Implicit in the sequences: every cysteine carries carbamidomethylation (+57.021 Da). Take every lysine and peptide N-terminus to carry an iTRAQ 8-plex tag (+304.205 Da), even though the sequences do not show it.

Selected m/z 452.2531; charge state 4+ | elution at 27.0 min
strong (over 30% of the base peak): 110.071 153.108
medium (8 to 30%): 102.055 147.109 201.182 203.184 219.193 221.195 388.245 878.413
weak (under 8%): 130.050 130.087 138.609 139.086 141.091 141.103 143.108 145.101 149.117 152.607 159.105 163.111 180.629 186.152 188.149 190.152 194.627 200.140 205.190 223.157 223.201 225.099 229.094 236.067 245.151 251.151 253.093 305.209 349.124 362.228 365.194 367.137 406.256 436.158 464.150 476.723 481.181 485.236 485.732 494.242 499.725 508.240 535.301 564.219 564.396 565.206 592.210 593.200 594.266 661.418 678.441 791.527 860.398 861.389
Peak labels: 102.055 immonium E, 110.071 immonium H, 305.209 intact tag, 365.194 internal HIN, 367.137 internal NDH, 406.256 b1, 481.181 internal NNDH, 499.725 b6-17^2, 508.240 b6^2, 535.301 b2, 564.396 y2, 661.418 y3-17, 678.441 y3, 791.527 y4, 860.398 b5-18, 861.389 b5-17, 878.413 b5
ID: TENNDHINLK
Estimated confidence: almost certain, 99%
Modifications: only the fixed ones
Theoretical neutral mass: 1804.9893 Da
Intensity explained: 29%
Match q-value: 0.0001
Order not shown by the fragments: N3-D5, L9-K10

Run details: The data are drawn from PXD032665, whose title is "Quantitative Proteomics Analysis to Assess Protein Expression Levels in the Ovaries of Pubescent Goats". Sample origin: Capra hircus. Recorded for this sample: strain: Anhui white goat; material: ovary; itraq mix: prepubertal and pubertal ovaries. Peptides were generated by digestion with trypsin. The experiment used Q Exactive HF as its mass spectrometer.